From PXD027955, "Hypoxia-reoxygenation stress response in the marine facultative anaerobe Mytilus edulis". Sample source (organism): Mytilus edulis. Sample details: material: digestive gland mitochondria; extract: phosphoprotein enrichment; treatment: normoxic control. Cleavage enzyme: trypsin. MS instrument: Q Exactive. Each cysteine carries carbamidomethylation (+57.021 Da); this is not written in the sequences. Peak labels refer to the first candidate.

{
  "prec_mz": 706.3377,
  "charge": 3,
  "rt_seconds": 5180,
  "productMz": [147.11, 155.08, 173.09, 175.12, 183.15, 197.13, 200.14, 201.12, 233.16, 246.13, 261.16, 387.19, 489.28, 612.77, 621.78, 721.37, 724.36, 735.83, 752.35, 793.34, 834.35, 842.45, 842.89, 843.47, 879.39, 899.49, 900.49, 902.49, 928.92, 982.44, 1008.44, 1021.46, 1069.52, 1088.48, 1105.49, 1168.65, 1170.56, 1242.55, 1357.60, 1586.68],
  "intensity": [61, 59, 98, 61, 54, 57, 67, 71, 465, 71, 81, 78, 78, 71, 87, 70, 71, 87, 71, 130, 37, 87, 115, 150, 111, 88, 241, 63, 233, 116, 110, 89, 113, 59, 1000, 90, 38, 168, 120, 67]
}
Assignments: 175.12 = y1, 489.28 = y4, 879.39 = y7, 1008.44 = y8, 1105.49 = y9, 1242.55 = y10, 621.78 = y10++, 1357.60 = y11, 735.83 = y12++, 793.34 = y13++, 842.89 = y14++, 928.92 = y16++, 261.16 = b2, 1088.48 = y9-NH3, 612.77 = y10-H2O++, 233.16 = a2, 155.08 = TA-H2O internal, 173.09 = TA internal, 201.12 = LS internal, 387.19 = TAVD internal
Peptide: FITAVDIDHPECTENLSR 0.99
Molecular formula: C90H141N25O32S
Error: +0.8 ppm
Intensity explained: 66%
Source protein: Glutathione S-transferase kappa (MEDL_56366, A0A8S3UEG8)
Residues: 111-128
Species: Mytilus edulis
Measured neutral mass: 2115.991 Da
Order not fixed by the main ion series: F1-I2, T3-A4, C12-E14, N15-S17